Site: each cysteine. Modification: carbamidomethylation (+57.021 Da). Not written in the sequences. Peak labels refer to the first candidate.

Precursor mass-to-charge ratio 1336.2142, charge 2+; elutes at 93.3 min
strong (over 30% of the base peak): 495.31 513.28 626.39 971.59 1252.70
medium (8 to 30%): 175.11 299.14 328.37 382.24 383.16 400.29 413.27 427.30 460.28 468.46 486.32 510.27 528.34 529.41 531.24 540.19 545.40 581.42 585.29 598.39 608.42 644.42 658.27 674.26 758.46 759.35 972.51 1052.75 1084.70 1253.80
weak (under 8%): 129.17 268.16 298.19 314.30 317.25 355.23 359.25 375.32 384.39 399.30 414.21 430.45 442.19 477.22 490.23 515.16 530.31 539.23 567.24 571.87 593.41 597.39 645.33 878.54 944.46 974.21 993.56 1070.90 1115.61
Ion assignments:
175.11	y1
375.32	y3
545.40	y5
971.59	y9
1084.70	y10
1252.70	y12
430.45	b5
531.24	b6
644.42	b7
528.34	y5-NH3
268.16	b3-H2O
355.23	b4-H2O
413.27	b5-NH3
513.28	b6-H2O
626.39	b7-H2O
1052.75	b11-H2O
645.33	b7+i
972.51	y9+i
1253.80	y12+i
Interpretation: ITASGTLPDTLTTM(ox)PALPSLEGLTVR (confidence 90%)
Modified residues: oxidation on M14
Mass error: -0.4 ppm
Explained intensity: 49%
Backbone bonds with an ion: 9 of 25
Stretches of unproven order: I1-G5, P8-M14, P15-A16, P18-E21, G22-L23, T24-V25

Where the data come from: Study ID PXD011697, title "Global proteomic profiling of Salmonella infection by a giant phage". Sample source (organism): Salmonella phage SPN3US. Sample details: material: cells; medium: M9CA medium with glucose. The proteins were cleaved with trypsin. Which instrument? Orbitrap Fusion Lumos. Fragment m/z values are accurate only to about 0.5.